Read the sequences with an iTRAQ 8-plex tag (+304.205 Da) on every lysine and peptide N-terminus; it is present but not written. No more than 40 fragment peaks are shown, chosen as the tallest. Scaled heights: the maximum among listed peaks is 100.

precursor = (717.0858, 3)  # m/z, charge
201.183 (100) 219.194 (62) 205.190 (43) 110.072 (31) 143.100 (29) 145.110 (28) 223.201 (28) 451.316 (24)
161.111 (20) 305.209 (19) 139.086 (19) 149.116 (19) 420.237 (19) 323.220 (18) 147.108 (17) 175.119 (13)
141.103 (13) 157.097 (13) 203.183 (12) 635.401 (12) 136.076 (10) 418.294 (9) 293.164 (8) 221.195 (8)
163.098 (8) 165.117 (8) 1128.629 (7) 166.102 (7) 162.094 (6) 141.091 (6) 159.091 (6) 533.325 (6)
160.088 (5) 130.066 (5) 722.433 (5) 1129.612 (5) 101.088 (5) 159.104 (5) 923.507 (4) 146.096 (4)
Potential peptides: {"DLKWEFSPSK": "probable"}
PTMs: only the fixed ones
Chemical formula: C79[13C]21H157N22[15N]3O26
Precursor mass error: +0.4 ppm
Explained intensity: 14%
Bonds covered: 5 of 9
Source protein: H(+)-transporting two-sector ATPase (A0A3Q1EBH5)
Residues: 130-139
Protein's organism: Acanthochromis polyacanthus
Neutral mass: 2148.236 Da
Order not shown by the fragments: K3-F6, P8-S9
Fragment matches:
ion	m/z
y1+	451.316
y3+	635.401
y4+	722.433
b1+	420.237
b2+	533.325
immonium W	159.091
intact tag	305.209

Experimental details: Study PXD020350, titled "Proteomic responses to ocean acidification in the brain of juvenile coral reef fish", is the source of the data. Sample: Acanthochromis polyacanthus. Sample details: material: whole brain; time: juvenile, 5 weeks old; extract: protein, tryptic peptides, SCX fractionated; mixed channels: control and elevated CO2 (short-term, long-term, inter-generational) for sensitive and tolerant parental phenotypes. The protein sample was treated with trypsin for digestion. The spectra were recorded on Q Exactive HF.